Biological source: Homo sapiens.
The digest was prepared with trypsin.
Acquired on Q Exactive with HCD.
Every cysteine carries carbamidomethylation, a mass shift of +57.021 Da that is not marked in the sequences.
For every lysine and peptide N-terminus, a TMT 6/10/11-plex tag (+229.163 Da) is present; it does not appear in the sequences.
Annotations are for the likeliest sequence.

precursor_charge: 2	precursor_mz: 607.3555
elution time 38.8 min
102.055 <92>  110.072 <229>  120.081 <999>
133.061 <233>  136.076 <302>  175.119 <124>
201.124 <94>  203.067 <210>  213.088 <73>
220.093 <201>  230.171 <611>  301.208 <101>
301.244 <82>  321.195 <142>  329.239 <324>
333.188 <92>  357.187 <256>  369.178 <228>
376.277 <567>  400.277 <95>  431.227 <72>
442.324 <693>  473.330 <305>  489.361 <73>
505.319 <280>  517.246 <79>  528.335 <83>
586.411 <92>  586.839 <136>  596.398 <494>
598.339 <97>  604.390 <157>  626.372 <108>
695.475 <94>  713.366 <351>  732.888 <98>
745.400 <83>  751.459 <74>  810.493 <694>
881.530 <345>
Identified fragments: y_1 +N at 133.061, y_2 +S at 220.093, b_1 +V at 329.239, b_2 +L at 442.324, b_4 +PG at 596.398, b_6 +VD at 810.493, b_7 +A at 881.530, y_2-NH3 at 203.067, a_1 at 301.244, int PGVD at 369.178, cleaved tag at 230.171
Peptide call: VLPGVDALSN
Chance of being right: 99%
PTMs: only the fixed ones | Molecular formula: C51[13C]4H93N12[15N]O17 | Theoretical neutral mass: 1212.6917 Da | Mass error: +3.9 ppm | Protein match: Phosphoglycerate kinase 1 (PGK1, P00558) | Location: 407-416 | Cleavage: one end was not made by the enzyme | Order taken from the database: P3-G4, V5-D6